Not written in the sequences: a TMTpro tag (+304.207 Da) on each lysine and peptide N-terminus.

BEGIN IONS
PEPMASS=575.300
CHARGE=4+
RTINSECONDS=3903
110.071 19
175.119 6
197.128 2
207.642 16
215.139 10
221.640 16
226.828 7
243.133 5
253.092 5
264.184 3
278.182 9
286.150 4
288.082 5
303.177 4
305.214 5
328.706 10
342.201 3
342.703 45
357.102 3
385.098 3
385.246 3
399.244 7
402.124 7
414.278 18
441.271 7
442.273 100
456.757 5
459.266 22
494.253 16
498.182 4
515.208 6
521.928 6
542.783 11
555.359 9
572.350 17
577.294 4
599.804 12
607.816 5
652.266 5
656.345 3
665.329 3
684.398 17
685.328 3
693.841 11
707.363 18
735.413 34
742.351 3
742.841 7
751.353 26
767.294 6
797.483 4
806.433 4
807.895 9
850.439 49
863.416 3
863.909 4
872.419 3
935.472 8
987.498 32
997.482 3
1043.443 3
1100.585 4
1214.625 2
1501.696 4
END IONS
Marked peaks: 175.119 = y1+ | 303.177 = y2+ | 459.266 = y4+ | 572.350 = y5+ | 735.413 = y6+ | 850.439 = y7+ | 987.498 = y8+ | 494.253 = y8++ | 1100.585 = y9+ | 1214.625 = y10+ | 607.816 = y10++ | 665.329 = y11++ | 693.841 = y12++ | 1501.696 = y13+ | 751.353 = y13++ | 807.895 = y14++ | 872.419 = y15++ | 442.273 = b1+ | 221.640 = b1++ | 555.359 = b2+ | 278.182 = b2++ | 684.398 = b3+ | 342.703 = b3++ | 797.483 = b4+ | 399.244 = b4++ | 456.757 = b5++ | 542.783 = b7++ | 599.804 = b8++ | 656.345 = b9++ | 521.928 = b11+++ | 286.150 = y2-NH3+ | 685.328 = y12-NH3++ | 742.351 = y13-H2O++ | 742.841 = y13-NH3++ | 863.416 = y15-H2O++ | 414.278 = a1+ | 215.139 = internal-IE-CO | 243.133 = internal-IE | 253.092 = internal-HD | 288.082 = internal-N(deam)GD | 402.124 = internal-N(deam)GDN | 110.071 = imm. H | 305.214 = intact tag
Best hit: HIEIN(deam)GDNLHDYLGVQR (high)
Mods: deamidation on N5; Matched intensity: 83%; Precursor neutral mass: 2297.171 Da

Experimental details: The proteins were cleaved with trypsin. The data come from Orbitrap Fusion Lumos.